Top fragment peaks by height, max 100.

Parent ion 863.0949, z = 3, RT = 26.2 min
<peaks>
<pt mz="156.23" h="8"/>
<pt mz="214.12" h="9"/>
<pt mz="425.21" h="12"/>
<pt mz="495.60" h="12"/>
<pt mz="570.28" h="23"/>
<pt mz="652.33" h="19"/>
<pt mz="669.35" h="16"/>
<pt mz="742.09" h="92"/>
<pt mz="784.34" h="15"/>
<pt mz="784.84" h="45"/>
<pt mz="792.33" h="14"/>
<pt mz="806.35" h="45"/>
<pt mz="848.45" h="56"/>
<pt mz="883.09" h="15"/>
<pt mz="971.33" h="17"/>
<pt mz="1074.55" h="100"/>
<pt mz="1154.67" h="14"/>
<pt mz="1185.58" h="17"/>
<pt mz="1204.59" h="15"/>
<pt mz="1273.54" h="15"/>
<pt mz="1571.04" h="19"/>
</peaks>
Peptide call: NVVQEVPQQAYQEPEPVFETQK, strong
PTMs: none
Calculated mass: 2586.2602 Da
Backbone bonds with an ion: 6 of 21
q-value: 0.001
Protein's organism: Spironucleus salmonicida
Stretches of unproven order: N1-V2, V3-E5, P7-E13, P14-E15, P16-V17, F18-K22
Identified fragments: 214.12 is b2 | 425.21 is int(PQQA) | 570.28 is b5 | 652.33 is y5 | 669.35 is b6 | 848.45 is y7 | 1074.55 is y9 | 1185.58 is y10-18

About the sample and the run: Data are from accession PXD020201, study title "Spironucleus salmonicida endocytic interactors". The biological source of the sample is Spironucleus salmonicida. Sample conditions: extract: native anti-HA co-immunoprecipitation eluate. Digestion: trypsin. Data were collected on Orbitrap Fusion Lumos.